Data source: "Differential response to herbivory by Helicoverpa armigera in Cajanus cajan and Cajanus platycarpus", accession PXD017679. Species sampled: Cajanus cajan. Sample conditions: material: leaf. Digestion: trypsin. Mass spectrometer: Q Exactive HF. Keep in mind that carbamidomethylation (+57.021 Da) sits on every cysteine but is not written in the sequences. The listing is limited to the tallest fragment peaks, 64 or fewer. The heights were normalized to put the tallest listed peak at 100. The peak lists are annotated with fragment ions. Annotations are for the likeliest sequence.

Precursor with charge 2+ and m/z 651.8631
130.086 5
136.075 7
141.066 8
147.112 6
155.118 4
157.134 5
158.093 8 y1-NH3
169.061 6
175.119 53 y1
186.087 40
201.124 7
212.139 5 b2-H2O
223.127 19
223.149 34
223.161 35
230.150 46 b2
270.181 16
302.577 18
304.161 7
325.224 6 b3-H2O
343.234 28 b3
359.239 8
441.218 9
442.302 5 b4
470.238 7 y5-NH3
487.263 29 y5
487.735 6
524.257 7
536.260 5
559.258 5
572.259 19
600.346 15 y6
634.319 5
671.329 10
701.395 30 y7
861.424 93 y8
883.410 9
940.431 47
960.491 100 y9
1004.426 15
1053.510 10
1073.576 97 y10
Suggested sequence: TKIVCTLGPASR (prob. 0.99)
PTMs: only the fixed ones; Mass error: -0.7 ppm; Share of listed intensity explained: 59%; Bonds covered: 7 of 11; Residues the ladder does not order: T1-K2, G8-S11